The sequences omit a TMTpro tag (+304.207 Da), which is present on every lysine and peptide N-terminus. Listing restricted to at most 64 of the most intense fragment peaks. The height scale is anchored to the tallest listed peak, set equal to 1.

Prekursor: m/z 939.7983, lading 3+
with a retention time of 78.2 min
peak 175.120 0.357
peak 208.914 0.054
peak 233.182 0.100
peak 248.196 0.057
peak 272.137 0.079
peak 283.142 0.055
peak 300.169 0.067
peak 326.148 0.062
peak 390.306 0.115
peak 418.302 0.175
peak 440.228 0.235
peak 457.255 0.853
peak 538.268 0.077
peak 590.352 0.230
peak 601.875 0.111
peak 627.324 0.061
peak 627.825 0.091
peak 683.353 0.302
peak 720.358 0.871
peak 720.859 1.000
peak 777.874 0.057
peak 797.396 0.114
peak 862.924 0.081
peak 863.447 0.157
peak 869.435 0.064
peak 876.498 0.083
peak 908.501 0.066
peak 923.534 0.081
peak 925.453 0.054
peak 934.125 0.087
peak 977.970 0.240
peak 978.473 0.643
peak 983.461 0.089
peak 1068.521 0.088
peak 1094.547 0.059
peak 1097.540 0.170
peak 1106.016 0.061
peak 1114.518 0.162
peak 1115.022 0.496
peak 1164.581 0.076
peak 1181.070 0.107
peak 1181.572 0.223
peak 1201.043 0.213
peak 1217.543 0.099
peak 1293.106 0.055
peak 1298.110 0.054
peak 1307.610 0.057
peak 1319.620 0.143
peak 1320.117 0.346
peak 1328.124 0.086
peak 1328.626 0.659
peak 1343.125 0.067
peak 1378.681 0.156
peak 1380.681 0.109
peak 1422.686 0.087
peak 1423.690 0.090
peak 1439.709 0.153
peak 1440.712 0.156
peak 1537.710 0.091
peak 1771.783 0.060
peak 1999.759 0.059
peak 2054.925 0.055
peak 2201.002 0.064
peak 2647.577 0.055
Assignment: LGDASDTEAVDGERGTAANPEPANR, secure
Mass error: +8.3 ppm
Bond coverage: 13 of 24
Order not shown by the fragments: G2-D3, A4-D6, T7-E8, G12-E13, G15-A18, P20-E21, P22-N24
What each peak is: y1 (175.120), y2-NH3 (272.137), int ANP (283.142), a1 (390.306), b1 (418.302), y4-NH3 (440.228), y4 (457.255), b3 (590.352), y12++ (627.324), y12++ 13C (627.825), y6 (683.353), y14++ (720.358), y14++ 13C (720.859), y15++ (777.874), y7 (797.396), y17++ (862.924), b6 (863.447), p-NH3+++ (934.125), y19++ (977.970), y11 (1097.540), y22-NH3++ (1106.016), y22++ (1114.518), b9 (1164.581), b21++ (1181.070), b21++ 13C (1181.572), b11 (1378.681), y14-NH3 (1422.686), y14-NH3 13C (1423.690), y14 (1439.709), y14 13C (1440.712), y15-NH3 (1537.710)

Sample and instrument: The origin of the sample is Mus musculus. Digestion of the proteins employed trypsin. For these measurements the instrument was Orbitrap Exploris 480 and fragmentation was done by HCD.